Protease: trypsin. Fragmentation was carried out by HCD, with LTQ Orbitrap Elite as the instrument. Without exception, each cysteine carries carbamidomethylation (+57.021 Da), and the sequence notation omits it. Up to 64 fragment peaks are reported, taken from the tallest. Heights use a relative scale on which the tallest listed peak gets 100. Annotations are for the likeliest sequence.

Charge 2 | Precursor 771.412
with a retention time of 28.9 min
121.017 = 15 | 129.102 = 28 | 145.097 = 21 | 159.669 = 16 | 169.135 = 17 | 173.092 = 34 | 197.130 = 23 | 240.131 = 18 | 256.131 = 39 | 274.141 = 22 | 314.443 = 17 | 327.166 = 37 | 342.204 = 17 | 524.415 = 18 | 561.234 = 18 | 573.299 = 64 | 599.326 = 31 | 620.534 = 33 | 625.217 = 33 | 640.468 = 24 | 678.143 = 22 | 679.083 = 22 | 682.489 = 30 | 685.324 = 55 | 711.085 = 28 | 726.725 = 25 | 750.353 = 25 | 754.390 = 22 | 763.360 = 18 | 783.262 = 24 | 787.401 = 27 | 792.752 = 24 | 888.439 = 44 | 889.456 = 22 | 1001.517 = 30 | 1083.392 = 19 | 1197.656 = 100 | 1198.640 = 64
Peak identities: 573.299 (y7); 787.401 (y9 +VD); 888.439 (y10 +T); 1001.517 (y11 +I); 1197.656 (y13 +PV); 599.326 (y13^2); 173.092 (b2 +TA); 274.141 (b3 +T); 129.102 (y1-H2O); 256.131 (b3-H2O); 327.166 (b4-H2O); 145.097 (a2)
Possible sequences:
1) TATAPVITVDGPSGAGK	fairly high
PTMs: none; Monoisotopic mass: 1540.8097 Da; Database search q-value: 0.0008; Neutral mass: 1540.809 Da; Stretches of unproven order: T1-A2, P5-V6, V9-D10, G11-K17